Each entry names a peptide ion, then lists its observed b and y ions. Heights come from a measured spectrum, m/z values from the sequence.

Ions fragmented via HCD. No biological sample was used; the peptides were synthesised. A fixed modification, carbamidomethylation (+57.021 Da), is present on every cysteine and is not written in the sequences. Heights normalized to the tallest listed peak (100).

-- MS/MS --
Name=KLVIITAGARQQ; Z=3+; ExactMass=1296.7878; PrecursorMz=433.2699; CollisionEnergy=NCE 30
Peak,peak_mz,norm. int.,Ion
1,559.295,100,y(5)
2,630.332,52,y(6)
3,454.339,47,b(4)
4,147.076,35,y(1)
5,567.423,28,b(5)
6,731.379,22,y(7)
7,502.273,18,y(4)
8,431.236,10,y(3)
9,341.255,9,b(3)
10,668.471,8,b(6)
11,479.277,7,y(9)++
12,528.812,7,y(10)++
13,315.670,6,y(6)++
14,280.151,3,y(5)++
15,242.186,2,b(2)
16,275.135,2,y(2)
17,334.739,2,b(6)++
18,576.367,2,b(11)++
19,585.354,2,y(11)++
20,251.640,1,y(4)++

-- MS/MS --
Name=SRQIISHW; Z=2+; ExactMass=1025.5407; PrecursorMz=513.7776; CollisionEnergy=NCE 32
Peak,peak_mz,norm. int.,Ion
1,685.399,100,b(6)
2,598.367,39,b(5)
3,822.458,33,b(7)
4,342.156,23,y(2)
5,411.733,20,b(7)++
6,205.097,14,y(1)
7,485.283,14,b(4)
8,429.188,13,y(3)
9,244.140,5,b(2)
10,372.199,4,b(3)
11,542.272,4,y(4)
12,343.203,3,b(6)++
13,783.415,2,y(6)

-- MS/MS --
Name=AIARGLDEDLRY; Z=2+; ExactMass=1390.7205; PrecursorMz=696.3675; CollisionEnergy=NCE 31
Peak,peak_mz,norm. int.,Ion
1,451.266,100,y(3)
2,941.469,80,b(9)
3,697.399,27,b(7)
4,695.336,16,y(5)
5,605.831,13,b(11)++
6,980.468,8,y(8)
7,185.128,6,b(2)
8,412.267,5,b(4)
9,182.081,4,y(1)
10,826.442,4,b(8)
11,566.293,3,y(4)
12,810.363,3,y(6)
13,1054.553,3,b(10)
14,338.182,2,y(2)
15,604.307,2,y(10)++
16,923.447,2,y(7)
17,256.166,1,b(3)
18,471.238,1,b(9)++
19,582.372,1,b(6)